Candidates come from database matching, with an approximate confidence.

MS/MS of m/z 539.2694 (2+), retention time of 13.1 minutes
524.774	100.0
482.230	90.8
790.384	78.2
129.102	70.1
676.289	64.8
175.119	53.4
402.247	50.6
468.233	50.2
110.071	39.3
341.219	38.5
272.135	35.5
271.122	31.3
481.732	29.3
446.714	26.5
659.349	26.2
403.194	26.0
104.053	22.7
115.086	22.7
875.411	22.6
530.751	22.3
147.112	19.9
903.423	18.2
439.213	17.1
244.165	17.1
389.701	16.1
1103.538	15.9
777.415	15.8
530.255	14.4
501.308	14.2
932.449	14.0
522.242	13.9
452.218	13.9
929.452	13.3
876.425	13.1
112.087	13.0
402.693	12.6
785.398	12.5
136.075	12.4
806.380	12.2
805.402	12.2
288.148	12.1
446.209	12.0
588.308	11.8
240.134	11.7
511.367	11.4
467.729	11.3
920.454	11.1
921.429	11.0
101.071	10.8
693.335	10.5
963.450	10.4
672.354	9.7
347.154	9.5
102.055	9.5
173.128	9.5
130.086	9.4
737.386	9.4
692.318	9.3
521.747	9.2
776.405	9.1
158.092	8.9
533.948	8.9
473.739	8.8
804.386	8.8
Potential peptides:
* MRMAADNLR, probability 0.99
Mods: none
Calculated monoisotopic mass: 1076.5219 Da
Explained intensity: 35%
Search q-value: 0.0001
Source protein: DNA primase (dnaG, B2UM01)
Species: Akkermansia muciniphila
Observed mass: 1076.524 Da
Residues the ladder does not order: A5-D6, N7-L8
Identified fragments: 104.05 imm M; 112.09 imm R-17; 158.09 y1-17; 175.12 y1; 271.12 b2-17; 272.14 b5-18(2+); 288.15 b2; 402.25 y3; 452.22 b8(2+); 473.74 y8(2+); 530.26 parent-18(2+); 530.75 parent-17(2+); 588.31 y5; 659.35 y6; 676.29 b6; 790.38 y7; 903.42 b8; 929.45 y8-17

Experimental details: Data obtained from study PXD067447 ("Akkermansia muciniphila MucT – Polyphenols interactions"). Origin (species): Akkermansia muciniphila ATCC BAA-835. Cell pellets lysed by sonication in Tris buffer, proteins reduced, alkylated and trypsin digested; peptides analysed by nanoLC-MS/MS on an nLC1000 with an Orbitrap Exploris 480. Proteins were subjected to digestion with trypsin. The instrument in this experiment was Orbitrap Exploris 480; ions were fragmented by HCD.